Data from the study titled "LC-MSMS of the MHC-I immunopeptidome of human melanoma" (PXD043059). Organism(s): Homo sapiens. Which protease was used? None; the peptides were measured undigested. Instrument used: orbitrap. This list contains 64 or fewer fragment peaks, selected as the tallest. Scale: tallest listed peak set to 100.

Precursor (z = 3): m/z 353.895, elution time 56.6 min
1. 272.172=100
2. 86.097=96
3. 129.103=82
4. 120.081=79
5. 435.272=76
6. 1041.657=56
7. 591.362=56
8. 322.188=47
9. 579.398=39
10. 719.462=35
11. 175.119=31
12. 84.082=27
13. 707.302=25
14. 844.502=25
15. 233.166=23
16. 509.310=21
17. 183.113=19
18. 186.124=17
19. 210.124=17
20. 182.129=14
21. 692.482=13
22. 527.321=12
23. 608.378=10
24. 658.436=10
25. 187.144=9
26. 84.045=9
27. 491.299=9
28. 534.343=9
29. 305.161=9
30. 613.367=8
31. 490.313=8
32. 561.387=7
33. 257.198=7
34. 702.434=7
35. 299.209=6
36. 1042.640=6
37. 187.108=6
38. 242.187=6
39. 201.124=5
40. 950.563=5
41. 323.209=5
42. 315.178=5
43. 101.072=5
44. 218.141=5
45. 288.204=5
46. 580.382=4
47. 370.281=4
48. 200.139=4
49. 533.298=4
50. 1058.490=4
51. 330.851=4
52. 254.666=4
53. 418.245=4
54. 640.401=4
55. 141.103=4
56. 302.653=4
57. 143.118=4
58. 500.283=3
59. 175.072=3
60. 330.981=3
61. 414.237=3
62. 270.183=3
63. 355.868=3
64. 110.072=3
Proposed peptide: QVIKGVLFR
Probability: 99%
PTMs: none | Theoretical neutral mass: 1058.6600 Da | Source protein: Putative lipid scramblase CLPTM1 (CLPTM1, O96005) | Taxon: Homo sapiens | Neutral mass: 1058.663 Da
Ions assigned:
- immonium Q-NH3, 84.045
- immonium K-NH3, 84.082
- immonium L/I, 86.097
- a_1, 101.072
- immonium F, 120.081
- y_1, 175.119
- internal-KG, 186.124
- a_2, 200.139
- b_2-H2O, 210.124
- y_3²⁺, 218.141
- internal-IK, 242.187
- b_5-H2O²⁺, 254.666
- internal-GVL, 270.183
- internal-IKG, 299.209
- y_2-NH3, 305.161
- y_2, 322.188
- b_3-H2O, 323.209
- y_3-NH3, 418.245
- y_3, 435.272
- b_5-NH3, 509.310
- y_4, 534.343
- y_5, 591.362
- b_6-NH3, 608.378
- y_6-NH3, 702.434
- y_6, 719.462